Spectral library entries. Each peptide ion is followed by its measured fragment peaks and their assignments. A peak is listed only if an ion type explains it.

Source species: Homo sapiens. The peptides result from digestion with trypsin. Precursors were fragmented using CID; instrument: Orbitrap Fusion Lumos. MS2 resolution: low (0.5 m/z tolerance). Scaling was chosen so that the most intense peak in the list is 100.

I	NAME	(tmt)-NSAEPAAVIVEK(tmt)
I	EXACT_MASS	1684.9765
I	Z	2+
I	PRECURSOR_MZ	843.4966
| mz | I | Ion |
| :-: | :-: | :-: |
| 344.23 | 7 | b1 |
| 376.30 | 14 | y1 |
| 403.22 | 4 | a2 |
| 431.27 | 11 | b2 |
| 474.38 | 4 | a3 |
| 484.20 | 3 | b3-H2O |
| 502.32 | 17 | b3 |
| 505.27 | 14 | y2 |
| 603.43 | 16 | a4 |
| 604.43 | 21 | y3 |
| 614.37 | 5 | b4-NH3 |
| 631.35 | 80 | b4 |
| 717.51 | 20 | y4 |
| 728.47 | 4 | b5 |
| 799.45 | 12 | b6 |
| 816.55 | 13 | y5 |
| 834.75 | 27 | prec-H2O(2+) |
| 870.44 | 16 | b7 |
| 887.61 | 11 | y6 |
| 958.67 | 3 | y7 |
| 969.56 | 22 | b8 |
| 1055.72 | 100 | y8 |
| 1056.76 | 5 | y8+i |
| 1082.65 | 18 | b9 |
| 1166.68 | 3 | y9-H2O |
| 1181.71 | 14 | b10 |
| 1184.78 | 15 | y9 |
| 1185.84 | 5 | y9+i |
| 1255.74 | 9 | y10 |
| 1310.74 | 16 | b11 |
| 1342.77 | 13 | y11 |
//
Match confidence: 99%

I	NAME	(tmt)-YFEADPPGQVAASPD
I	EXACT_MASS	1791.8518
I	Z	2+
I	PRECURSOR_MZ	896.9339
| mz | I | Ion |
| :-: | :-: | :-: |
| 318.12 | 39 | y3 |
| 460.25 | 12 | y5 |
| 540.26 | 5 | b2 |
| 559.30 | 10 | y6 |
| 740.46 | 10 | b4 |
| 741.45 | 6 | b4+i |
| 855.44 | 100 | b5 |
| 920.45 | 7 | y10-H2O |
| 921.50 | 13 | y10-NH3 |
| 938.48 | 60 | y10 |
| 952.52 | 8 | b6 |
| 1053.55 | 5 | y11 |
| 1234.68 | 17 | b9 |
| 1235.67 | 38 | y13-H2O |
| 1333.73 | 14 | b10 |
| 1475.78 | 28 | b12 |
| 1545.80 | 6 | b13-NH3 |
| 1562.86 | 30 | b13 |
//
Match confidence: 99%

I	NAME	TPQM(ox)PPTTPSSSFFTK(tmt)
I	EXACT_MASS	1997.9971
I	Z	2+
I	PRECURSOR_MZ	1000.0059
| mz | I | Ion |
| :-: | :-: | :-: |
| 474.17 | 15 | b4 |
| 763.48 | 100 | y12(2+) |
| 771.53 | 3 | y4 |
| 836.88 | 13 | y13(2+) |
| 852.41 | 7 | b8-H2O |
| 858.56 | 3 | y5 |
| 870.42 | 10 | b8 |
| 892.02 | 14 | y14-H2O(2+) |
| 900.95 | 12 | y14(2+) |
| 991.23 | 10 | prec-H2O(2+) |
| 1129.67 | 62 | y8 |
| 1230.70 | 13 | y9 |
| 1428.76 | 19 | y11 |
| 1525.85 | 89 | y12 |
| 1526.80 | 4 | y12+i |
//
Match confidence: 99%